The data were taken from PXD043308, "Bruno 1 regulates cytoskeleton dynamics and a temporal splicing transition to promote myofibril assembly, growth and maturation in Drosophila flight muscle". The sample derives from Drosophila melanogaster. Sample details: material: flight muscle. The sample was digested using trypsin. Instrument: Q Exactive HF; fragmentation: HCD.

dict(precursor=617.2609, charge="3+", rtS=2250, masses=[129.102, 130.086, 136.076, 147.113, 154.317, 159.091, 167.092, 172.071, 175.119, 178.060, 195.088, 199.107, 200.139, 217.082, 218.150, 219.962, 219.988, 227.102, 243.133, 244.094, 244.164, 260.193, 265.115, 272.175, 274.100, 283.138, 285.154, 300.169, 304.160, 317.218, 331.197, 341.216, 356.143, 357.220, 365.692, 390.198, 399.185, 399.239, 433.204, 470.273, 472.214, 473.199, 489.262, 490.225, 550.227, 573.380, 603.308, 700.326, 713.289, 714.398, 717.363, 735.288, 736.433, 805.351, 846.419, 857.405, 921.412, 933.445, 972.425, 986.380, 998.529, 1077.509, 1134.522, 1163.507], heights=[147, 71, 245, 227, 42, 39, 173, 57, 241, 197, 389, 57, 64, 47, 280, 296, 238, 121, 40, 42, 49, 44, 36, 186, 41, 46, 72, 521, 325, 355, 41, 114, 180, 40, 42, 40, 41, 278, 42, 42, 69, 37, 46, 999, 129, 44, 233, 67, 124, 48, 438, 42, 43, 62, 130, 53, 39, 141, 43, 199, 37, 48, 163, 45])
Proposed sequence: GHPEEYTDGM[Oxidation]NLGEER - confident
Elemental formula: C75H112N22O31S; Backbone bonds with an ion: 11 of 15; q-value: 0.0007; Protein's organism: Drosophila melanogaster; Observed mass: 1848.761 Da
Annotated peaks:
136.076: Y immonium
167.092: a2
175.119: y1
195.088: b2
199.107: int(PE-CO)
217.082: int(TD)
227.102: int(PE)
285.154: int(NLG)
304.160: y2
356.143: int(PEE)
433.204: y3
472.214: y4-H2O
473.199: y4-NH3
490.225: y4
550.227: b5
603.308: y5
700.326: y6-NH3
713.289: b6
717.363: y6
735.288: int(PEEYTD)
857.405: y8-CH4SO
921.412: y8
986.380: b9